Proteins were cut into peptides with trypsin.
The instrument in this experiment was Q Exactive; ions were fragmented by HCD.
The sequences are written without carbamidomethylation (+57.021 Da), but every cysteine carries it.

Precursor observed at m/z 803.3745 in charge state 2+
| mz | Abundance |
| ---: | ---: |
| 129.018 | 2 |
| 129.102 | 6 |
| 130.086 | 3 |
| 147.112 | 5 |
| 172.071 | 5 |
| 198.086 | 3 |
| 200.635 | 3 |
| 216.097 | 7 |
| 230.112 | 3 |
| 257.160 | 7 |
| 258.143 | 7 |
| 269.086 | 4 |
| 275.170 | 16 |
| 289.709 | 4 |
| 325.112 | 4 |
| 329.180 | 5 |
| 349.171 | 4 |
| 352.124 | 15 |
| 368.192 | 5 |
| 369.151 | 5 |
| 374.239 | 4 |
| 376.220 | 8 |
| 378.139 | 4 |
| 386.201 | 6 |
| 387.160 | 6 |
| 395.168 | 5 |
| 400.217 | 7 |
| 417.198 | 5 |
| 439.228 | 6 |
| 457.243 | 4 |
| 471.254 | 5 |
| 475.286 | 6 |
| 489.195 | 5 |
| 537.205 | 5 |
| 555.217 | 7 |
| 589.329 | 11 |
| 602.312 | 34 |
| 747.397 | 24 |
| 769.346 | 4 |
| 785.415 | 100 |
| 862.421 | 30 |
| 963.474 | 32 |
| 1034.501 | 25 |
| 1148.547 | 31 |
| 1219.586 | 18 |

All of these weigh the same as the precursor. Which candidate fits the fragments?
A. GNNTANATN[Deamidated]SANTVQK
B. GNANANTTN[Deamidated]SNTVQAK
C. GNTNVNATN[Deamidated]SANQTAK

Pick A, GNNTANATN[Deamidated]SANTVQK.

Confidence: almost certain, 99%
Peak labels:
- 963.474: y9
- 1148.547: y11
- 862.421: y8
- 1034.501: y10
- 747.397: y7
- 1219.586: y12
- 275.170: y2
- 589.329: y5
- 258.143: y2-17
- 555.217: b6-17
- 216.097: internal NT
- 257.160: y2-18
- 387.160: b4
- 386.201: internal ANTV
- 129.102: y1-18
- 475.286: y4
- 369.151: b4-18
- 172.071: b2
- 147.112: y1
- 329.180: internal TVQ
- 374.239: y3
- 269.086: b3-17
- 198.086: internal NT-18
- 130.086: y1-17